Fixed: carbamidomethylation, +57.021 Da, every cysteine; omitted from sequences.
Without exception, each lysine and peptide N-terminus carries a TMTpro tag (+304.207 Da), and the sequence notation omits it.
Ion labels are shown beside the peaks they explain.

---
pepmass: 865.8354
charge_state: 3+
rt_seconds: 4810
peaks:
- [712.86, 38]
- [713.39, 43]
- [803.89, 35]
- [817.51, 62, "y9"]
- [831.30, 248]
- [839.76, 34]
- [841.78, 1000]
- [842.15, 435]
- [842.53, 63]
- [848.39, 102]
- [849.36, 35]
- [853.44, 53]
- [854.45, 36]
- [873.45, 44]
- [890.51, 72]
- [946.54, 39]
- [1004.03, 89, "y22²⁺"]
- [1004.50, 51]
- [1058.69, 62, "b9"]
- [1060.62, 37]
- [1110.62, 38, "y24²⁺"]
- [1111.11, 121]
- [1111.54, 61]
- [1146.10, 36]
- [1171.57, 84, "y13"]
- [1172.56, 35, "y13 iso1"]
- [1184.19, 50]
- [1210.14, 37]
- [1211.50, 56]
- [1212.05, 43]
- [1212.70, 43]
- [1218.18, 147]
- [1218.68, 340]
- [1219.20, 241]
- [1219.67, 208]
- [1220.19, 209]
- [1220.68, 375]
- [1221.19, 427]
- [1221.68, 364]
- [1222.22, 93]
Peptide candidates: {"ATLGGALGLPLRPGAEGAAGSVSLR": 0.90}
PTMs: only the fixed ones
Elemental formula: C107[13C]7H196N32[15N]2O34
Precursor mass error: +0.6 ppm
Explained intensity: 7%
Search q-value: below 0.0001
Source protein: beta-N-acetylhexosaminidase (KY5_3101c, A0A291Q8U4)
Position in protein: 44-68
Protein's organism: Streptomyces formicae
Measured neutral mass: 2594.484 Da
Order not fixed by the main ion series: T2-L3, G4-L9, P10-R12, P13-E16, G17-R25

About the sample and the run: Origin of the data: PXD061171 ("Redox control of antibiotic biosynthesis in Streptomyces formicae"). Derived from Streptomyces formicae. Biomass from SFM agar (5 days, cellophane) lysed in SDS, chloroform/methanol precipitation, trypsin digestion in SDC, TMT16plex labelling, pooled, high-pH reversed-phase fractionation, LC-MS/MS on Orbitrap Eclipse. Sample details: material: whole-cell biomass; medium: SFM agar; time: 5 days growth. The peptides result from digestion with trypsin. Instrument: Orbitrap Eclipse (fragmentation by CID). Fragment m/z values are accurate only to about 0.5.